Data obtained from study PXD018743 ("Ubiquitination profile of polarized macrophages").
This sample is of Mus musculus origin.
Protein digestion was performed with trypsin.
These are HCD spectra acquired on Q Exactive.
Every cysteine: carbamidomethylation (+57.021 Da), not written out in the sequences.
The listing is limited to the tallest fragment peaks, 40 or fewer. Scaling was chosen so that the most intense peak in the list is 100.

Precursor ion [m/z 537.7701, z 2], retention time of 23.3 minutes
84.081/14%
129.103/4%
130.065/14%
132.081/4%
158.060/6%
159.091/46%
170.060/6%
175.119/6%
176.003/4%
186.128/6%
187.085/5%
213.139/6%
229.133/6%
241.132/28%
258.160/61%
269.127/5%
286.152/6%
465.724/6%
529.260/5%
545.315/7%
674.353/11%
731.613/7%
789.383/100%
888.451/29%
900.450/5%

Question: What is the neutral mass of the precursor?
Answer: The neutral mass is 1073.526 Da, from (m/z − 1.00728) × 2.

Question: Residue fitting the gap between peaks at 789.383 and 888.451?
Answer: Subtraction gives 99.068, which matches the residue mass of valine (V) (99.068).

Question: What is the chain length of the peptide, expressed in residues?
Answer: 7 residues long.

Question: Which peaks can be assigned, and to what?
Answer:
175.12 → y1
545.32 → y3
674.35 → y4
789.38 → y5
888.45 → y6
286.15 → b2
258.16 → a2
529.26 → parent-NH3(2+)
159.09 → immonium W

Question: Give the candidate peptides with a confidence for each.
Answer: WVDEK[GG]QR
Estimated confidence: 99%
Also possible: n/a

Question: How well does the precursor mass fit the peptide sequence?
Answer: The calculated m/z equals 537.7700; accordingly, the error equals +0.2 ppm.

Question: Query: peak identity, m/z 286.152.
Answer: The signal at m/z 286.152 corresponds to b2, namely the first 2 residues (WV), charge 1+.